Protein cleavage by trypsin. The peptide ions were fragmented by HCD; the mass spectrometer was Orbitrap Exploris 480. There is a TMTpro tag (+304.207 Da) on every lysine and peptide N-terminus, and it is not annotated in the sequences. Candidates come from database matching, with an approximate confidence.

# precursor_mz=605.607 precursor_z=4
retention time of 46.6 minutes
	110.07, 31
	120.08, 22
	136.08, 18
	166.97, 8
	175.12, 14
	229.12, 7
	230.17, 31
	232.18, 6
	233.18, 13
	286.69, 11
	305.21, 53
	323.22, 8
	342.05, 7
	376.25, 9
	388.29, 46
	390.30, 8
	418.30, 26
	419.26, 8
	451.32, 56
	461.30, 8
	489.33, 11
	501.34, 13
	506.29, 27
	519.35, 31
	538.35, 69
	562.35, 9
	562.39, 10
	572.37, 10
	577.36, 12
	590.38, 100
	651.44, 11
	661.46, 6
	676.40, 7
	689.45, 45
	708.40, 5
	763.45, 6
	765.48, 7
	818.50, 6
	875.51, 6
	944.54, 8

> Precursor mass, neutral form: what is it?
M = (m/z − 1.00728) × 4 = 2418.399 Da.

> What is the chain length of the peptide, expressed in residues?
Peptide length = 14 residues.

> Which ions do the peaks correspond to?
| m/z | ion |
|---|---|
| 229.12 | internal VE |
| 305.21 | cleaved tag |
| 390.30 | a1 |
| 418.30 | b1 |
| 451.32 | y1 |
| 501.34 | b2-H2O |
| 519.35 | b2 |
| 538.35 | y2 |
| 562.35 | internal KE |
| 562.39 | a3 |
| 572.37 | b3-H2O |
| 590.38 | b3 |
| 651.44 | y3 |
| 661.46 | a4 |
| 676.40 | internal KEN |
| 689.45 | b4 |
| 708.40 | internal GSMK |
| 763.45 | b9++ |
| 765.48 | y4 |
| 818.50 | b5 |
| 875.51 | b6 |
| 944.54 | b7-H2O |

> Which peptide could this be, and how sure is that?
LTAVEGSMKENISK
Conf.: almost certain, 99%

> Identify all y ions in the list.
y1, y2, y3 and y4.

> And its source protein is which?
Enhancer of mRNA-decapping protein 4 (EDC4, Q6P2E9), residues 1074 to 1087.

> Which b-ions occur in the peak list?
b1, b2, b3, b4, b5, b6 and b9.